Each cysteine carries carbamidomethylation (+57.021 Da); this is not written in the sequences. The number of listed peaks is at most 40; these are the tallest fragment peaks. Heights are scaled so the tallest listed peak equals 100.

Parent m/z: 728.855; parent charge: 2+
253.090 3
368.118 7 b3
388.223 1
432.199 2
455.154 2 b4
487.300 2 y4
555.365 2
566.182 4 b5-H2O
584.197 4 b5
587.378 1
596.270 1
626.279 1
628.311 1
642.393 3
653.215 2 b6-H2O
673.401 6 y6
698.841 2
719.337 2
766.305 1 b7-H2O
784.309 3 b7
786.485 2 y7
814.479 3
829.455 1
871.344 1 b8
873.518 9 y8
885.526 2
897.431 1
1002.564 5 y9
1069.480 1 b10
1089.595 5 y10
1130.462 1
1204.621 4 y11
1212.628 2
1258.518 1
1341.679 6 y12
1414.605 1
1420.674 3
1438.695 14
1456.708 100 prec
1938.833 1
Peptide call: DHDSESLSVVNVR, probability 0.99
Modifications: none
Formula: C59H97N19O24
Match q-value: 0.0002
Neutral mass: 1455.695 Da
Stretches of unproven order: N11-R13

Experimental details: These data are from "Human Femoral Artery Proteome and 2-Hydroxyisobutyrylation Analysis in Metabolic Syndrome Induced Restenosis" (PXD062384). Source species: Homo sapiens. The proteins underwent trypsin digestion. Spectra from timsTOF Pro. Fragment peaks have been charge-reduced to 1+ wherever their charge could be determined.